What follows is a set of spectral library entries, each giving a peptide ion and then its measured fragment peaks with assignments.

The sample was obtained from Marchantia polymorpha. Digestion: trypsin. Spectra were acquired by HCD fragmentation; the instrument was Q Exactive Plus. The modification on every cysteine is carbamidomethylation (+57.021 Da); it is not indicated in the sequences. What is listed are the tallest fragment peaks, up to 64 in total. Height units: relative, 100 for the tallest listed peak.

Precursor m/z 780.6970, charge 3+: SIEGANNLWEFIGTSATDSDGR
966.410: 100.0 y10
120.081: 86.3 Imm-F
173.128: 82.0 a2
650.273: 50.2 y6
808.342: 41.2 y8
721.309: 39.8 y7
776.377: 38.8
232.140: 38.1 y2
877.424: 37.9
201.123: 36.9 b2
948.399: 30.1 y10-H2O
159.091: 28.1 Imm-W
434.198: 27.2 y4
1006.467: 24.8
909.389: 23.2 y9
549.225: 21.1 y5
719.357: 20.2
102.055: 20.0 Imm-E
1114.515: 17.8 b10
489.286: 17.6
1079.495: 17.3 y11
662.334: 16.0
799.395: 15.1 b8
1221.637: 14.7
1061.477: 13.4 y11-H2O
130.065: 12.2
1226.560: 11.8 y12
988.457: 11.7
474.704: 11.3 y10-H2O²⁺
243.133: 11.3 internal-IE
968.430: 10.6
233.164: 10.6
316.128: 10.2 internal-WE
782.363: 9.8 b8-NH3
526.251: 9.7
1097.490: 9.5 b10-NH3
1261.588: 9.1 b11
977.563: 9.1
1208.544: 8.7 y12-H2O
581.263: 8.5
696.394: 8.2
159.076: 8.1 internal-GT
711.326: 7.9
331.670: 7.9
129.102: 7.7
611.324: 7.6
215.139: 7.3 internal-IE-CO
582.256: 7.3
1244.563: 7.3 b11-NH3
423.208: 7.2
136.076: 7.1
395.154: 7.0
470.240: 6.9
531.245: 6.7 y11-H2O²⁺
1337.588: 6.6 y13-H2O
292.168: 6.4
169.097: 6.2
463.196: 6.1 internal-WEF
245.076: 6.0
1523.670: 6.0 y14-H2O
175.118: 5.8 y1
985.459: 5.8
785.355: 5.7
229.095: 5.7 internal-NN
Confidence: 99%